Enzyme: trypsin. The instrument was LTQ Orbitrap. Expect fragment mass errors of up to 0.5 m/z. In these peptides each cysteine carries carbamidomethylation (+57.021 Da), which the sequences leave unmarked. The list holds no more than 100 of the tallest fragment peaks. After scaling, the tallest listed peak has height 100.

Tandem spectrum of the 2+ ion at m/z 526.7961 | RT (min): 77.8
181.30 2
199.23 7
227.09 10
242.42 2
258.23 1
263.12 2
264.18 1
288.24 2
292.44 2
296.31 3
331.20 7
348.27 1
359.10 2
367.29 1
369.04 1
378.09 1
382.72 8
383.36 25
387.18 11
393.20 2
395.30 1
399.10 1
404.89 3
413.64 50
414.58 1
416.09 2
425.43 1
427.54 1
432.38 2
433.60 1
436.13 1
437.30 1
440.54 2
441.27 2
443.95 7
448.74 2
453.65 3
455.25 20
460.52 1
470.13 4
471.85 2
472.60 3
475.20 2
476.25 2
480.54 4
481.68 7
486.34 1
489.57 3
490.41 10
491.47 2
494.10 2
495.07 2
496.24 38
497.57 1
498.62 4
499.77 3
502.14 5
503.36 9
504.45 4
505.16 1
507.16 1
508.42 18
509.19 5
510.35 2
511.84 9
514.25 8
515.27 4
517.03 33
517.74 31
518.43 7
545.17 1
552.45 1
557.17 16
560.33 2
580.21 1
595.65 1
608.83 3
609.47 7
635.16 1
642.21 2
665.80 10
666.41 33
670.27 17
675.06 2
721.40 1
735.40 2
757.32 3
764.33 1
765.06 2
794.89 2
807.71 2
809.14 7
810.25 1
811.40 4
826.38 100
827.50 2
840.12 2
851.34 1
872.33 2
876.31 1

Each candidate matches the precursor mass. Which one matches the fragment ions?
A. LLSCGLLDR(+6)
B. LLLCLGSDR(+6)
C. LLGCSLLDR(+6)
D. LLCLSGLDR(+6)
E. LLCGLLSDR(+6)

Chosen: E (LLCGLLSDR(+6)). Matched fragment ions of the b and y series: 8 for A, 11 for B, 10 for C, 10 for D and 16 for E.

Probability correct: 0.99
Annotated peaks: 181.30 (y1), 199.23 (a2), 227.09 (b2), 383.36 (y3), 387.18 (b3), 413.64 (y7^2), 496.24 (y4), 517.74 (parent-18^2), 557.17 (b5), 609.47 (y5), 666.41 (y6), 670.27 (b6), 757.32 (b7), 826.38 (y7), 827.50 (y7 isotope)